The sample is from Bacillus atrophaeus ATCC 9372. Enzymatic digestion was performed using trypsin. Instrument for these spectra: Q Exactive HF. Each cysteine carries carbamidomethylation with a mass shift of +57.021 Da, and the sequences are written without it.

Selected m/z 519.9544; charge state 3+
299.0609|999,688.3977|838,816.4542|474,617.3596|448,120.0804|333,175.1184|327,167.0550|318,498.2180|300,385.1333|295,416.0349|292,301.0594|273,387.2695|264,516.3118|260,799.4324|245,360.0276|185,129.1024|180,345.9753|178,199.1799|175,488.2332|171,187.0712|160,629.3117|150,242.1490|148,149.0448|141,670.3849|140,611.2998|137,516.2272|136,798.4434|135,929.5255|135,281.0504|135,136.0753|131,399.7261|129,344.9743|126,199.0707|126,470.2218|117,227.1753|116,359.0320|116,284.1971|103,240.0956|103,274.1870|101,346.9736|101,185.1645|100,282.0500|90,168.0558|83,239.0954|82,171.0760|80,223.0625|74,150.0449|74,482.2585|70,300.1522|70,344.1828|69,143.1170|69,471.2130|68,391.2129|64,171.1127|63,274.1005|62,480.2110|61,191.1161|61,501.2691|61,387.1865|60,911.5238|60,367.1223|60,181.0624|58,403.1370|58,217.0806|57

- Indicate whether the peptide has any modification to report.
  No reportable modification.

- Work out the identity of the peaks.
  {"175.12": "y1 +R", "274.19": "y2 +V", "387.27": "y3 +L", "516.31": "y4 +E", "617.36": "y5 +T", "688.40": "y6 +A", "816.45": "y7 +Q", "217.08": "b2 +ES", "516.23": "b5 +EGL", "629.31": "b6 +I", "670.38": "y6-H2O", "798.44": "y7-H2O", "799.43": "y7-NH3", "399.73": "y7-H2O²⁺", "911.52": "y8-H2O", "199.07": "b2-H2O", "385.13": "b4-H2O", "498.22": "b5-H2O", "611.30": "b6-H2O", "488.23": "a5", "143.12": "int. GL-CO", "171.11": "int. GL", "187.07": "int. EG", "199.18": "int. LI-CO", "227.18": "int. LI", "242.15": "int. IQ", "274.10": "int. SEG", "284.20": "int. GLI", "300.15": "int. EGL", "344.18": "int. TEL", "387.19": "int. SEGL"}

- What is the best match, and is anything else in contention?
  ESEGLIIQATELVR, 0.99